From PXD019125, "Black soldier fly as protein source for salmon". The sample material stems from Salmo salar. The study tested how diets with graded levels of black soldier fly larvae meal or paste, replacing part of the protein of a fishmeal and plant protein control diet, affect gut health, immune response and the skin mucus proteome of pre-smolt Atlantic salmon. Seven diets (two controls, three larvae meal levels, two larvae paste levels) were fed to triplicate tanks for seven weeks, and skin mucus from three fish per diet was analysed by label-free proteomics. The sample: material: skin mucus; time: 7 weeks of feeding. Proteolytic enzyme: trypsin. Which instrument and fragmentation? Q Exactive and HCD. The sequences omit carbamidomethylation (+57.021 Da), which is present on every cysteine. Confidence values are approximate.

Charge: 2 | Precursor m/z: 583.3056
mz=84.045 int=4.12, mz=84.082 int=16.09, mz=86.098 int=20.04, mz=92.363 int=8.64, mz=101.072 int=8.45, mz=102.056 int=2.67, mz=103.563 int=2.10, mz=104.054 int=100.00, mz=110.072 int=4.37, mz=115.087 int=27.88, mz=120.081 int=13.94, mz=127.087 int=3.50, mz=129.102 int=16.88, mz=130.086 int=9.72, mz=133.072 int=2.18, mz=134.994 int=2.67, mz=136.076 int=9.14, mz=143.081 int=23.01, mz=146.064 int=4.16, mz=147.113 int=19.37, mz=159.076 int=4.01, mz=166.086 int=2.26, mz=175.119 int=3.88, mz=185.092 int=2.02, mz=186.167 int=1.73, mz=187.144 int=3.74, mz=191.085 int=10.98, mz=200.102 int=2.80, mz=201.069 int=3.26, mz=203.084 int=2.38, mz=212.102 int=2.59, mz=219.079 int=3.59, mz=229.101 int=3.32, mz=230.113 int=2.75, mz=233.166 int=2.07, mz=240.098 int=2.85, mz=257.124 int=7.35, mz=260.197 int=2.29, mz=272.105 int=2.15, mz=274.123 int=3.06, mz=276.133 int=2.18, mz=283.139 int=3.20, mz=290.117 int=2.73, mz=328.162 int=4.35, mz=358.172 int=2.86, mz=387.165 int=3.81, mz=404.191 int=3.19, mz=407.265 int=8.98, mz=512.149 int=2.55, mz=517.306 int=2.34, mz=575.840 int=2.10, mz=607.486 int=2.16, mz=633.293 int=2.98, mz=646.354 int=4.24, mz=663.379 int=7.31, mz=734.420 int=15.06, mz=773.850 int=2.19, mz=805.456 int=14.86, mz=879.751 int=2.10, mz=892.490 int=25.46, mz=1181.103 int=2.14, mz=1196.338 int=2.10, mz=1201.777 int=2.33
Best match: AAMSAAQQFIK, 99%
Chemical formula: C51H84N14O15S
Theoretical neutral mass: 1164.5961 Da
Mass error: +0.4 ppm
Intensity explained: 81%
Neutral mass: 1164.597 Da
Order not shown by the fragments: none
Matched peaks:
ion	m/z
y(1)	147.11
y(2)	260.20
y(3)	407.27
y(5)	663.38
y(6)	734.42
y(7)	805.46
y(8)	892.49
b(2)	143.08
b(3)	274.12
y(1)-H2O	129.10
y(1)-NH3	130.09
y(5)-NH3	646.35
a(2)	115.09
internal SA	159.08
internal MS-CO	191.09
internal AQ	200.10
internal MS-H2O	201.07
internal AM	203.08
internal SAA-H2O	212.10
internal MS	219.08
internal SAA	230.11
internal QQ	257.12
internal AMS-H2O	272.11
internal QF	276.13
internal AMS	290.12
internal AQQ	328.16
internal SAAQ	358.17
internal QQF	404.19
imm Q-NH3	84.05
imm K-NH3	84.08
imm L/I	86.10
imm Q	101.07
imm M	104.05
imm F	120.08